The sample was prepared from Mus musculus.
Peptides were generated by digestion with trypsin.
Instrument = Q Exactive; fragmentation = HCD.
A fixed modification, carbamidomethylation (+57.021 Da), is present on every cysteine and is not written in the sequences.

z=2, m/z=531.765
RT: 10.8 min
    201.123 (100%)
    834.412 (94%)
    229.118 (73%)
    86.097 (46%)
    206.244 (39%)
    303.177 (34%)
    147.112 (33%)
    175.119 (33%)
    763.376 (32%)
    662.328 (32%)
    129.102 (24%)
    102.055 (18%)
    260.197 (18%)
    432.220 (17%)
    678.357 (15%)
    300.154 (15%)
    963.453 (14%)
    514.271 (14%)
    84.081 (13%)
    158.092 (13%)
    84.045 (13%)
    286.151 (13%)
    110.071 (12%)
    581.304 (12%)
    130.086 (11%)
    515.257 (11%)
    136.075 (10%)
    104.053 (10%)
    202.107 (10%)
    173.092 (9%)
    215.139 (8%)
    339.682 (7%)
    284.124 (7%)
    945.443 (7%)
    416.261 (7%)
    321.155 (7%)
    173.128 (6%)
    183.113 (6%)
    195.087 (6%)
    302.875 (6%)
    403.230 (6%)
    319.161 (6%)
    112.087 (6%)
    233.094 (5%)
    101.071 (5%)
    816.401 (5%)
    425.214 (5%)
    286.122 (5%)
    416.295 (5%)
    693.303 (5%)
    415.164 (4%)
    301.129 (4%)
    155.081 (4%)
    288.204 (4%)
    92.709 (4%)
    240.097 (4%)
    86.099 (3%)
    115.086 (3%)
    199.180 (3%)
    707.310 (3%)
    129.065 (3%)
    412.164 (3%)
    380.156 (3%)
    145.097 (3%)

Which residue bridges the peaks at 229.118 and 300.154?
The peaks are 71.036 apart, matching alanine (A) with residue mass 71.037.

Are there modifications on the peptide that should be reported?
The answer is no.

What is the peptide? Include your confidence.
VEATMVEQR
Estimated confidence: confident
Not ruled out: none in contention

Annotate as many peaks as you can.
- imm(E-H2O), 84.045
- imm(Q), 101.071
- imm(E), 102.055
- imm(M), 104.053
- imm(R-NH3), 112.087
- int. AT-CO, 145.097
- int. AT-H2O, 155.081
- y1-NH3, 158.092
- int. AT, 173.092
- y1, 175.119
- a2, 201.123
- b2, 229.118
- int. TM, 233.094
- y2-NH3, 286.151
- b3, 300.154
- y2, 303.177
- y3, 432.220
- y5, 662.328
- y6, 763.376
- y7-H2O, 816.401
- y7, 834.412
- y8-H2O, 945.443
- y8, 963.453